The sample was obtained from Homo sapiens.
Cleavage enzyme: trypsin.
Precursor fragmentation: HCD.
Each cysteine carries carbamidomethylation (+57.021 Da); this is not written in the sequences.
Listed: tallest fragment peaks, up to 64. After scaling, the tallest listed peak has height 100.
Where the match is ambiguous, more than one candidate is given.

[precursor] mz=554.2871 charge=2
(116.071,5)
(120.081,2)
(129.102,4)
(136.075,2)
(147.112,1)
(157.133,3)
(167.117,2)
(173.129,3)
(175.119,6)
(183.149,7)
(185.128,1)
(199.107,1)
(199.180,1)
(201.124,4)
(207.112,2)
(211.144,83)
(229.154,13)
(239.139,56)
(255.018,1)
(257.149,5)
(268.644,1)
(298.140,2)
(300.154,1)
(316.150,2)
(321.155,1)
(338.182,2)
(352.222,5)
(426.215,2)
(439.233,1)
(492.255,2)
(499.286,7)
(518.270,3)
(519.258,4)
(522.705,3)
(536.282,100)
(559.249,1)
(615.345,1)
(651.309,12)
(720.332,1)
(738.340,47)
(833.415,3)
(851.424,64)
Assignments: 175.119 (y1 +R), 338.182 (y2 +Y), 439.233 (y3 +T), 536.282 (y4 +P), 268.644 (y4++), 651.309 (y5 +D), 738.340 (y6 +S), 851.424 (y7 +L), 426.215 (y7++), 257.149 (b2 +[+42.0106]-TL), 321.155 (y2-NH3), 518.270 (y4-H2O), 519.258 (y4-NH3), 720.332 (y6-H2O), 833.415 (y7-H2O), 239.139 (b2-H2O), 352.222 (b3-H2O), 116.071 (a1), 229.154 (a2), 173.129 (internal LS-CO), 199.107 (internal PT), 201.124 (internal LS), 298.140 (internal LSD-H2O), 316.150 (internal LSD), 136.075 (imm(Y))
Top hit: [+42.0106]-TLLSDPTYR, 99%
Elemental formula: C49H78N12O17
Error: -1.0 ppm
Intensity explained: 74%
Cleavages seen: 7 of 8